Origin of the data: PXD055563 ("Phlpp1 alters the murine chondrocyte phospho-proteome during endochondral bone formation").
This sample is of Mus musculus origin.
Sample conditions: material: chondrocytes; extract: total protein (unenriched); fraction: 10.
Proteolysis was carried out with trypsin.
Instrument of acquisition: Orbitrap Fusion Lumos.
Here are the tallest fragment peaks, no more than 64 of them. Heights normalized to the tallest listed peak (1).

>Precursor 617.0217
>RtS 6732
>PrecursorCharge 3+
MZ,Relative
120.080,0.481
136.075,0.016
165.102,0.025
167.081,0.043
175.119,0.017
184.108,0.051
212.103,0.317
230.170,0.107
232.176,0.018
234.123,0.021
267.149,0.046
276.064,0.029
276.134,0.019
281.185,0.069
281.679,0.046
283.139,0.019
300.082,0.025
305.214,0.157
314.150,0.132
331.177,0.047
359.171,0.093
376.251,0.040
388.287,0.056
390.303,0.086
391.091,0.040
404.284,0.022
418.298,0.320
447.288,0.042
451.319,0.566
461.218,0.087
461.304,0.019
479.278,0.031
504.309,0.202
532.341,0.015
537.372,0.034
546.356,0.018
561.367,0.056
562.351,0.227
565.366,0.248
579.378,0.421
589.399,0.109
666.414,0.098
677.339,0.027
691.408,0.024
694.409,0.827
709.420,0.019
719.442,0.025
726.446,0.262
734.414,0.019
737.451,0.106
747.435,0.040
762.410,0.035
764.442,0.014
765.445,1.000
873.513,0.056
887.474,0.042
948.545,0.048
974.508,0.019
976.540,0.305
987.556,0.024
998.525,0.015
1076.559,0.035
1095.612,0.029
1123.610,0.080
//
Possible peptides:
* [TMTpro]-LFEAPNFFQK[TMTpro] | 99%
Modified residues: a TMTpro tag on the N-terminus and a TMTpro tag on K10 | Elemental formula: C77[13C]14H135N15[15N]4O21 | Explained intensity: 80% | Bonds covered: 9 of 9 | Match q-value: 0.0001 | Source protein: Poly(A) polymerase alpha (Papola, Q61183) | Neutral mass: 1848.043 Da
Explained peaks: imm. F = 120.080; int. PN-CO = 184.108; int. PN = 212.103; int. FQ = 276.134; y(2)-NH3++ = 281.679; int. APN = 283.139; intact tag = 305.214; int. PNF = 359.171; a(1)+ = 390.303; b(1)+ = 418.298; y(1)+ = 451.319; a(2)+ = 537.372; y(2)-H2O+ = 561.367; y(2)-NH3+ = 562.351; b(2)+ = 565.366; y(2)+ = 579.378; a(3)+ = 666.414; b(3)+ = 694.409; y(3)-NH3+ = 709.420; y(3)+ = 726.446; a(4)+ = 737.451; b(4)-H2O+ = 747.435; b(4)+ = 765.445; y(4)+ = 873.513; a(6)+ = 948.545; b(6)+ = 976.540; y(5)+ = 987.556; a(7)+ = 1095.612; b(7)+ = 1123.610